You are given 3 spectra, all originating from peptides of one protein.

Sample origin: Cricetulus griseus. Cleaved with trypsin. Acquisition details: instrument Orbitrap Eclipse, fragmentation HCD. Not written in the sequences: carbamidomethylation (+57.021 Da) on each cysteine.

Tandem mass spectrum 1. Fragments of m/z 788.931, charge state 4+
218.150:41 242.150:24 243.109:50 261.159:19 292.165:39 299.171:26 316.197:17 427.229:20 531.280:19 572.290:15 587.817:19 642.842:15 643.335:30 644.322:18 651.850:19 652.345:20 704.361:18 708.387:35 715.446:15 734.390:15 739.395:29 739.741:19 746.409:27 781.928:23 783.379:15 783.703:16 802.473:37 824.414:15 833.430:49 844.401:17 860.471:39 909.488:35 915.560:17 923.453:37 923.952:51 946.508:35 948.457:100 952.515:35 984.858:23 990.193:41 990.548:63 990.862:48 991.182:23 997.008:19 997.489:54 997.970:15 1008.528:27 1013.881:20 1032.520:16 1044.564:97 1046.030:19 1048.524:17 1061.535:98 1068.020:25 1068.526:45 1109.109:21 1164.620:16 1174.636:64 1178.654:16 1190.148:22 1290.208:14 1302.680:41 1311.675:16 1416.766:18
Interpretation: LANQFSIYKPVTDLFLQLLDSGKVDEAK
Assignment confidence: probable, 90%
Matched peaks: 218.150 = y2, 746.409 = y7, 833.430 = y8, 948.457 = y9, 1061.535 = y10, 531.280 = y10^2+, 1174.636 = y11, 587.817 = y11^2+, 1302.680 = y12, 651.850 = y12^2+, 708.387 = y13^2+, 781.928 = y14^2+, 946.508 = y17^2+, 1044.564 = y19^2+, 1190.148 = y21^2+, 1290.208 = y23^2+, 860.471 = y23^3+, 909.488 = y24^3+, 990.193 = y26^3+, 1013.881 = y27^3+, 299.171 = b3, 427.229 = b4, 739.395 = b13^2+, 642.842 = y12-18^2+, 643.335 = y12-17^2+, 242.150 = LQ internal, 243.109 = NQ internal, 261.159 = LF internal, 292.165 = YK internal, 652.345 = y12^2+ isotope

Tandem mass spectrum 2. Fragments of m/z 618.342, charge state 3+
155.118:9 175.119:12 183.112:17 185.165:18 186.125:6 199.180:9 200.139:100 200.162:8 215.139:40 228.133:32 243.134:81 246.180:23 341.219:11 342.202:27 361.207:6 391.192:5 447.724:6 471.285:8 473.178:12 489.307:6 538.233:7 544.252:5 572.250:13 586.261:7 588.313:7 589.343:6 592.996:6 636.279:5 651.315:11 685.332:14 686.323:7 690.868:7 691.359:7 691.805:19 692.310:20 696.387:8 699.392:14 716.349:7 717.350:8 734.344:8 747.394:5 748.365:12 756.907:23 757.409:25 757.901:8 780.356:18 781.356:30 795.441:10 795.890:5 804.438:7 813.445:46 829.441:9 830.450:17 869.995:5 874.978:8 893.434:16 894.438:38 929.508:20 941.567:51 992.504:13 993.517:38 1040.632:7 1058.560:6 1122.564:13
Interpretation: NLLDGYHVPELIKDVK
Assignment confidence: secure, 99%
Matched peaks: 246.180 = y2, 361.207 = y3, 489.307 = y4, 941.567 = y8, 471.285 = y8^2+, 1040.632 = y9, 589.343 = y10^2+, 699.392 = y12^2+, 756.907 = y13^2+, 813.445 = y14^2+, 869.995 = y15^2+, 228.133 = b2, 341.219 = b3, 690.868 = y12-17^2+, 894.438 = b8-18, 447.724 = b8-18^2+, 200.139 = a2, 342.202 = LLD internal, 473.178 = DGYH internal, 696.387 = PELIKD internal, 757.409 = y13^2+ isotope

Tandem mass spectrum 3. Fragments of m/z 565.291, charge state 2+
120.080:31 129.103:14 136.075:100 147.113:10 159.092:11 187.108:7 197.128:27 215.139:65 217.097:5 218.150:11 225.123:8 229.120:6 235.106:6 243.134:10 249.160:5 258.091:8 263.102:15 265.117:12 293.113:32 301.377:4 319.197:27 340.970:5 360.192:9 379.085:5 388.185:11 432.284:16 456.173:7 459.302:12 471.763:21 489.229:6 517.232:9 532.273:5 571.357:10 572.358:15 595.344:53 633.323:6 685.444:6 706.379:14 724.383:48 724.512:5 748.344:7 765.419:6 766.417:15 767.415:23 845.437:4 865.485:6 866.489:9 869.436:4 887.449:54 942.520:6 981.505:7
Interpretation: ELYEYLTAK
Assignment confidence: secure, 99%
Matched peaks: 147.113 = y1, 218.150 = y2, 319.197 = y3, 432.284 = y4, 595.344 = y5, 724.383 = y6, 887.449 = y7, 243.134 = b2, 129.103 = y1-18, 706.379 = y6-18, 869.436 = y7-18, 225.123 = b2-18, 388.185 = b3-18, 517.232 = b4-18, 215.139 = a2, 265.117 = YE-28 internal, 293.113 = YE internal, 456.173 = YEY internal, 136.075 = Imm-Y
Probable second peptide in the scan: GPIKFNVWDTAGQEK (3+, m/z 563.96): 532.273 = y5, 633.323 = y6, 748.344 = y7, 942.520 = b8

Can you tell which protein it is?
Leucine-rich PPR motif-containing protein, mitochondrial (Lrpprc, G3GV47).

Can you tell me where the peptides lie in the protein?
NLLDGYHVPELIKDVK (627-642), LANQFSIYKPVTDLFLQLLDSGKVDEAK (1242-1269), ELYEYLTAK (1337-1345).

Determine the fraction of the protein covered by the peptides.
4% of the protein: 53 of 1392 residues.